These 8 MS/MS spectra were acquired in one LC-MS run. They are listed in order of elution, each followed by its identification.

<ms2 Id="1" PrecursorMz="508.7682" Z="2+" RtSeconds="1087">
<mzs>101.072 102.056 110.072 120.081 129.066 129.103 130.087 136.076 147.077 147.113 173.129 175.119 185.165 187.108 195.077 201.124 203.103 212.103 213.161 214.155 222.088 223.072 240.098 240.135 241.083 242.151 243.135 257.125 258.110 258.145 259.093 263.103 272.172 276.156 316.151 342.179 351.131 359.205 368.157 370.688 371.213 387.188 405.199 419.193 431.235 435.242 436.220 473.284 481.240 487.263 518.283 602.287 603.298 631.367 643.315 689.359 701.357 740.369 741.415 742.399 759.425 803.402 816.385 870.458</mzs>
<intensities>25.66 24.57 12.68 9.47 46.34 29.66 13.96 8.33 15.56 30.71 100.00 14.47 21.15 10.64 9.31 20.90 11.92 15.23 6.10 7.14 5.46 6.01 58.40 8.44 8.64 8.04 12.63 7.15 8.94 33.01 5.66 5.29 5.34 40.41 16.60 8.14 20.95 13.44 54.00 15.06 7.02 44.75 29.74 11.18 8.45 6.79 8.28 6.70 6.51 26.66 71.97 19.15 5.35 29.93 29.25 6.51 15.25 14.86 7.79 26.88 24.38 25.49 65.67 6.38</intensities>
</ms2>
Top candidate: EQQILEEK
Certainty: very strong, 99%
Alternative assignments: none
PTMs: none
Observed mass: 1015.522 Da
Assigned peaks: y(1) at 147.113; y(2) at 276.156; y(3) at 405.199; y(4) at 518.283; y(5) at 631.367; y(6) at 759.425; b(2) at 258.110; y(1)-H2O at 129.103; y(1)-NH3 at 130.087; y(2)-H2O at 258.145; y(3)-H2O at 387.188; y(6)-H2O at 741.415; y(6)-NH3 at 742.399; y(6)-H2O²⁺ at 371.213; y(7)-NH3 at 870.458; y(7)-H2O²⁺ at 435.242; b(2)-H2O at 240.098; b(2)-NH3 at 241.083; b(3)-H2O at 368.157; b(4)-H2O at 481.240; a(1) at 102.056; internal QI-CO at 214.155; internal QI at 242.151; internal LE at 243.135; internal QQ at 257.125; internal EE at 259.093; Q immonium at 101.072

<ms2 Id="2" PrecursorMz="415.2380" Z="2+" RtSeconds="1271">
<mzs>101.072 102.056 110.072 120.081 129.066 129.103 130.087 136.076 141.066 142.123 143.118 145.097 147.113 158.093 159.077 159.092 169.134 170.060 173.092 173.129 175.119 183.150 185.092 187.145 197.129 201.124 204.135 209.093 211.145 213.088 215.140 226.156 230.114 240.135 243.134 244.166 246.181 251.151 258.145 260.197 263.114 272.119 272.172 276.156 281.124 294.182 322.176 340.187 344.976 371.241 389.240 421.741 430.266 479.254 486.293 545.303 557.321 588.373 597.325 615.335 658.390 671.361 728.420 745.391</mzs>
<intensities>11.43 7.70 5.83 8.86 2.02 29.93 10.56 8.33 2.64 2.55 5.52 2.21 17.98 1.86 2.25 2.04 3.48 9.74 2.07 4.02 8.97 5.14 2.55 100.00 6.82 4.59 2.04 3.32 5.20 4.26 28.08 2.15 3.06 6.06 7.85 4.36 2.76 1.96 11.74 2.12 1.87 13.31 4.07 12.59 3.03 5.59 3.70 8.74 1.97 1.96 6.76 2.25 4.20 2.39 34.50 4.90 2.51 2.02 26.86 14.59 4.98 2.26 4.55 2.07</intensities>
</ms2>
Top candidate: TLEPLEK
Certainty: very strong, 99%
Alternative assignments: none
PTMs: none
Observed mass: 828.461 Da
Assigned peaks: y(1) at 147.113; y(2) at 276.156; y(3) at 389.240; y(4) at 486.293; y(5) at 615.335; y(6) at 728.420; b(2) at 215.140; y(1)-H2O at 129.103; y(1)-NH3 at 130.087; y(2)-H2O at 258.145; y(5)-H2O at 597.325; b(2)-H2O at 197.129; a(2) at 187.145; internal PL-CO at 183.150; internal PL at 211.145; internal LE at 243.134; internal LEP-H2O at 322.176; internal LEP at 340.187; E immonium at 102.056

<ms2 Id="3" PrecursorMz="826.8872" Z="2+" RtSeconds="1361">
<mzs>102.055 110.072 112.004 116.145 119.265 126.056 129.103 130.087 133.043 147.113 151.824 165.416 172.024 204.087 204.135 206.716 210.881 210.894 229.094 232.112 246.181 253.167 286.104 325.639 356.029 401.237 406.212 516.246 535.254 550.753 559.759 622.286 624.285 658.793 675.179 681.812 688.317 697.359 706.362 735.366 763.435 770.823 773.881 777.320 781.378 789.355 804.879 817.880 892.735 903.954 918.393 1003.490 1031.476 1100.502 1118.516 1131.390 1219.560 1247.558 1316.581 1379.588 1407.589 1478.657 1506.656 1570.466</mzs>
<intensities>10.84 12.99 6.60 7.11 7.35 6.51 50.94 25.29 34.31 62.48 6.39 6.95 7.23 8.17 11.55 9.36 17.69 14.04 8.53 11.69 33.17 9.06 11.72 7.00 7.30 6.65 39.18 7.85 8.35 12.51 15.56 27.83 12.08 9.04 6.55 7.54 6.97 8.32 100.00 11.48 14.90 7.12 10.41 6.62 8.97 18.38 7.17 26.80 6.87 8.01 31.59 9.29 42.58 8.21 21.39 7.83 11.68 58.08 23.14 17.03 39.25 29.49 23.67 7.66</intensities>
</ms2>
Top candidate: IRETC[Carbamidomethyl]EELSEC[Carbamidomethyl]VK
Certainty: very strong, 99%
Alternative assignments: none
PTMs: carbamidomethylation on C5 and carbamidomethylation on C11
Observed mass: 1651.760 Da
Assigned peaks: y(1) at 147.113; y(2) at 246.181; y(3) at 406.212; y(4) at 535.254; y(5) at 622.286; y(6) at 735.366; b(6) at 789.355; b(7) at 918.393; b(8) at 1031.476; b(8)²⁺ at 516.246; b(9) at 1118.516; b(9)²⁺ at 559.759; b(10) at 1247.558; b(10)²⁺ at 624.285; b(11) at 1407.589; b(12) at 1506.656; y(1)-H2O at 129.103; y(1)-NH3 at 130.087; b(2)-NH3 at 253.167; b(9)-H2O at 1100.502; b(9)-H2O²⁺ at 550.753; a(8) at 1003.490; a(10) at 1219.560; a(11) at 1379.588; a(12) at 1478.657; prec-H2O²⁺ at 817.880; E immonium at 102.055; C(cam) immonium at 133.043

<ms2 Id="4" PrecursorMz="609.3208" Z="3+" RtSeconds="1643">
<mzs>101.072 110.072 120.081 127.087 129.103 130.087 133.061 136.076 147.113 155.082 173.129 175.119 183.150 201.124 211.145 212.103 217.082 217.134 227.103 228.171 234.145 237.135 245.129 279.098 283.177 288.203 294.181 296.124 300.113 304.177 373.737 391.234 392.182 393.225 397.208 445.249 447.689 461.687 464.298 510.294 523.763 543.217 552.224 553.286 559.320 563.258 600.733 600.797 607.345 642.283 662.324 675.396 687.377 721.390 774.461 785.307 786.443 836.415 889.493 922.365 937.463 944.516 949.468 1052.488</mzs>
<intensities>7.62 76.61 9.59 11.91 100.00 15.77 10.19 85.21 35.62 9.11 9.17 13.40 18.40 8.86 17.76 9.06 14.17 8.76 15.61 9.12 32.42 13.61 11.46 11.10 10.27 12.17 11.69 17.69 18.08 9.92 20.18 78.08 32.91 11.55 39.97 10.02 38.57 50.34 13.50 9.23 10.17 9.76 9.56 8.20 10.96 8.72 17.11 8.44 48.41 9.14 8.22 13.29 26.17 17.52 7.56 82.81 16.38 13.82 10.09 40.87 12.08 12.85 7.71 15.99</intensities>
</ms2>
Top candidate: VKVHGPGVDTDNPLYSK
Certainty: very strong, 99%
Alternative assignments: none
PTMs: none
Observed mass: 1824.941 Da
Assigned peaks: y(1) at 147.113; y(2) at 234.145; y(3) at 397.208; y(4) at 510.294; y(5) at 607.345; y(5)²⁺ at 304.177; y(6) at 721.390; y(7) at 836.415; y(8) at 937.463; y(9) at 1052.488; b(2) at 228.171; b(4) at 464.298; b(7) at 675.396; b(8) at 774.461; b(9) at 889.493; b(9)²⁺ at 445.249; b(11)²⁺ at 553.286; y(1)-H2O at 129.103; y(1)-NH3 at 130.087; b(2)-NH3 at 211.145; internal GPG at 212.103; H immonium at 110.072; Y immonium at 136.076
Apparently also in the isolation window: DGTGTVQAAELR (2+, m/z 609.31): y(1) at 175.119; y(2) at 288.203; y(5) at 559.320; y(6) at 687.377; y(7) at 786.443; y(9) at 944.516

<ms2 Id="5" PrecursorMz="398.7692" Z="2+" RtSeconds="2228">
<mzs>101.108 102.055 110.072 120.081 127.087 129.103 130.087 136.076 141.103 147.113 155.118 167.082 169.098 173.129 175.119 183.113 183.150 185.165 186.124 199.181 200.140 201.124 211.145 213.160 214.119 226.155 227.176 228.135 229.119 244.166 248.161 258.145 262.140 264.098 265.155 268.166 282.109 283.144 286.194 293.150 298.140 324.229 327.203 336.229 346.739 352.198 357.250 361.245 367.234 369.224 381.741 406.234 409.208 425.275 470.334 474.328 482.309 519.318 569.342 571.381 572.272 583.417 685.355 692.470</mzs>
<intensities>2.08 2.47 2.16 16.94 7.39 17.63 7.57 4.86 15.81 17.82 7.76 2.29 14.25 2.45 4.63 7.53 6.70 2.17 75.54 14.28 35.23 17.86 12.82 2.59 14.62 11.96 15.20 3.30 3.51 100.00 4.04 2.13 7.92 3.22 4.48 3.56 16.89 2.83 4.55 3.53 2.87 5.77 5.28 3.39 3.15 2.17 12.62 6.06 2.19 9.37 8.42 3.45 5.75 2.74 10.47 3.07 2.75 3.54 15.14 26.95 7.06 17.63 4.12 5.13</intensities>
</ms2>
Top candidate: NVLLIPK
Certainty: very strong, 99%
Alternative assignments: none
PTMs: none
Observed mass: 795.524 Da
Assigned peaks: y(1) at 147.113; y(2) at 244.166; y(3) at 357.250; y(4) at 470.334; y(5) at 583.417; b(2) at 214.119; b(3) at 327.203; y(1)-H2O at 129.103; y(1)-NH3 at 130.087; y(2)-H2O at 226.155; a(2) at 186.124; internal LIP at 324.229; K immonium at 101.108

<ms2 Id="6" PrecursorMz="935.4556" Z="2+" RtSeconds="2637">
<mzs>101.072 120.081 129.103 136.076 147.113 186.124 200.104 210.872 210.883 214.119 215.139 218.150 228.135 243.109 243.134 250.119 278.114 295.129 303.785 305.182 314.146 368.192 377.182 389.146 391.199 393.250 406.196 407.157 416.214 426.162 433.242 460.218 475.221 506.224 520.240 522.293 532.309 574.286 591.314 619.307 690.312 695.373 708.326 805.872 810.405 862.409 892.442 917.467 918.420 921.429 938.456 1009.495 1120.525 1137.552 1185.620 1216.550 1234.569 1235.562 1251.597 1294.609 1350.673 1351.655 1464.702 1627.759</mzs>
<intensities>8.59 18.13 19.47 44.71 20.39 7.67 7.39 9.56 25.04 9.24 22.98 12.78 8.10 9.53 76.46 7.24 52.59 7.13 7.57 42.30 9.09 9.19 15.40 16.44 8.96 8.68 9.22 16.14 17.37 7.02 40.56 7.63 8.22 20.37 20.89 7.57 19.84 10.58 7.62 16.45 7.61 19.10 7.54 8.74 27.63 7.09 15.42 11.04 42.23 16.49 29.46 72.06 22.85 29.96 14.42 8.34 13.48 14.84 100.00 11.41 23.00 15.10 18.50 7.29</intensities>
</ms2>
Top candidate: IEYNVNQAQDYVQSAK
Certainty: very strong, 99%
Alternative assignments: none
PTMs: none
Observed mass: 1868.897 Da
Assigned peaks: y(1) at 147.113; y(2) at 218.150; y(3) at 305.182; y(4) at 433.242; y(5) at 532.309; y(6) at 695.373; y(7) at 810.405; y(8) at 938.456; y(9) at 1009.495; y(10) at 1137.552; y(11) at 1251.597; y(12) at 1350.673; y(13) at 1464.702; y(14) at 1627.759; b(2) at 243.134; b(3) at 406.196; b(4) at 520.240; b(5) at 619.307; y(1)-H2O at 129.103; y(4)-NH3 at 416.214; y(8)-NH3 at 921.429; y(10)-NH3 at 1120.525; y(11)-NH3 at 1234.569; y(14)-NH3²⁺ at 805.872; a(2) at 215.139; a(5) at 591.314; internal NV-CO at 186.124; internal QA at 200.104; internal NV at 214.119; internal VQ at 228.135; internal NQ at 243.109; internal YN-CO at 250.119; internal YN at 278.114; internal NQA at 314.146; internal YNV at 377.182; internal EYN-H2O at 389.146; internal YVQ at 391.199; internal EYN at 407.157; internal EYNV at 506.224; Q immonium at 101.072; Y immonium at 136.076; y(11)-NH3 13C at 1235.562

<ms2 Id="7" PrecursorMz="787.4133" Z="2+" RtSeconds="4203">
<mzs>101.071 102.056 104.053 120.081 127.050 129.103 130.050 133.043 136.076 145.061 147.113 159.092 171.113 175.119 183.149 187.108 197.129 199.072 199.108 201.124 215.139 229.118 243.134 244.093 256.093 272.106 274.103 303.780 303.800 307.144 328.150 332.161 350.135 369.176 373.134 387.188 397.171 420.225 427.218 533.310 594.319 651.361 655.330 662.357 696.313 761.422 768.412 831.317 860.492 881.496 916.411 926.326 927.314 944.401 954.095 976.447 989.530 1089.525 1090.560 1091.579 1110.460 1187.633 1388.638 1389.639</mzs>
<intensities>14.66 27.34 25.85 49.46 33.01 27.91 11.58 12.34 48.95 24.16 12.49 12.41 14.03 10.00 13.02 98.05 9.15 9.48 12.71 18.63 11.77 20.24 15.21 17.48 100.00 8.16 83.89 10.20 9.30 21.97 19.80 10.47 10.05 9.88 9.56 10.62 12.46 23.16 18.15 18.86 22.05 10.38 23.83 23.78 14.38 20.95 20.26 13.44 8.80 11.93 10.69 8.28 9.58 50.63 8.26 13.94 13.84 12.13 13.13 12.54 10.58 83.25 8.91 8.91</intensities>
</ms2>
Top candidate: GSELPTEVVEILC[Carbamidomethyl]K
Certainty: very strong, 99%
Alternative assignments: none
PTMs: carbamidomethylation on C13
Observed mass: 1572.812 Da
Assigned peaks: y(1) at 147.113; y(2) at 307.144; y(3) at 420.225; y(4) at 533.310; y(5) at 662.357; y(6) at 761.422; y(7) at 860.492; y(8) at 989.530; y(10) at 1187.633; y(10)²⁺ at 594.319; b(2) at 145.061; b(3) at 274.103; b(4) at 387.188; y(1)-H2O at 129.103; b(2)-H2O at 127.050; b(3)-H2O at 256.093; b(4)-H2O at 369.176; internal PTE at 328.150; internal SELP at 427.218; internal PTEVVE at 655.330; E immonium at 102.056; C(cam) immonium at 133.043

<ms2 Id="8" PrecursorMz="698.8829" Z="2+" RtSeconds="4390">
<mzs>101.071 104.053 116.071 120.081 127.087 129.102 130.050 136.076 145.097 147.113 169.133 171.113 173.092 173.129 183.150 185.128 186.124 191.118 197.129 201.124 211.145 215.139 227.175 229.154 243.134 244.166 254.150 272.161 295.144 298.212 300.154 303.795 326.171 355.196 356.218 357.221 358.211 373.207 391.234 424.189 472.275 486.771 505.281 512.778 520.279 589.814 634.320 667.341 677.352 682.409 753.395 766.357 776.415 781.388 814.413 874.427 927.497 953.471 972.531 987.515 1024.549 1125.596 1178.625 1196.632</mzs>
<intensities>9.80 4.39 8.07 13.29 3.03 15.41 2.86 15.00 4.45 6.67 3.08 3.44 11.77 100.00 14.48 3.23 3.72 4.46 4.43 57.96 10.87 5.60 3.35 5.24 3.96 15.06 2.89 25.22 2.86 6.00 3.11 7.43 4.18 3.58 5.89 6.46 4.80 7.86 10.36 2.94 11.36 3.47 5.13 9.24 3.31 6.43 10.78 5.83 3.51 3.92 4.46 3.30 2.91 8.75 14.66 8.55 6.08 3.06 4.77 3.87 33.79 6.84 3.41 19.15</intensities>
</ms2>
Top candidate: TVATPLFFEFPK
Certainty: very strong, 99%
Alternative assignments: none
PTMs: none
Observed mass: 1395.751 Da
Assigned peaks: y(1) at 147.113; y(2) at 244.166; y(3) at 391.234; y(4) at 520.279; y(5) at 667.341; y(6) at 814.413; y(7) at 927.497; y(8) at 1024.549; y(8)²⁺ at 512.778; y(9) at 1125.596; y(10) at 1196.632; b(2) at 201.124; b(3) at 272.161; b(4) at 373.207; y(1)-H2O at 129.102; y(10)-H2O at 1178.625; y(10)-H2O²⁺ at 589.814; b(3)-H2O at 254.150; b(4)-H2O at 355.196; a(2) at 173.129; internal AT-CO at 145.097; internal VA at 171.113; internal AT at 173.092; internal PL-CO at 183.150; internal PL at 211.145; internal FF at 295.144; internal PLF at 358.211; internal FFE at 424.189; internal PLFF at 505.281; internal PLFFE at 634.320; internal PLFFEF at 781.388; F immonium at 120.081

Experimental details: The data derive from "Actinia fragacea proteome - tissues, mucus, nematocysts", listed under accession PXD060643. Origin (species): Actinia fragacea. Conditions of this sample: extract: SDT buffer protein extract, trypsin digest. Digested with trypsin. Instrument: Q Exactive HF (fragmentation by HCD).